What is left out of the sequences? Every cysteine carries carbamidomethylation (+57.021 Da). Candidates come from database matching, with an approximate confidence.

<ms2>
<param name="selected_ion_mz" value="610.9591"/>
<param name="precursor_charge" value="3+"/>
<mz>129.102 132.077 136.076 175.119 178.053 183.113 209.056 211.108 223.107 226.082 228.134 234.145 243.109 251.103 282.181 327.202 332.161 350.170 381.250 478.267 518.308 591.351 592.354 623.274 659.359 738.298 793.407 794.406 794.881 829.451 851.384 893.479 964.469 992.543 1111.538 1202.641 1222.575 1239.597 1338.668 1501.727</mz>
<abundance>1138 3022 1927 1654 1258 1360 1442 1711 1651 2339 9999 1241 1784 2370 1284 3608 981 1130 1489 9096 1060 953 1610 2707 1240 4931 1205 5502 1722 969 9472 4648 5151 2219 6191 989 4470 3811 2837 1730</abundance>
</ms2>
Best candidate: NQSYVQFILDCCKR
Probability correct: 99%
Mods: only the fixed ones; Chemical formula: C78H123N23O24S2; Monoisotopic mass: 1829.8553 Da; Mass error: +0.1 ppm; Matched intensity: 59%; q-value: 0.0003; From protein: Luciferin 4-monooxygenase (NEMVEDRAFT_v1g114506, A7SDT0); Species: Nematostella vectensis
What each peak is: int. VQ = 228.134, y6 = 851.384, y8 = 1111.538, y7 = 964.469, y5 = 738.298, y9-17 = 1222.575, y9 = 1239.597, y10 = 1338.668, y4 = 623.274, int. SY = 251.103, b2-17 = 226.082, imm. Y = 136.076, b2 = 243.109, y11 = 1501.727, y12(2+) = 794.881, y1 = 175.119, int. SY-28 = 223.107, int. SYV = 350.170, int. SYV-18 = 332.161

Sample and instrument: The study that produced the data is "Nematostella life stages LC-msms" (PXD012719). Sample from Nematostella vectensis. Cleavage enzyme: trypsin. Analysis was carried out on Q Exactive. These are deconvoluted peaks, so an ion of higher charge, the precursor included, can appear at its 1+ m/z.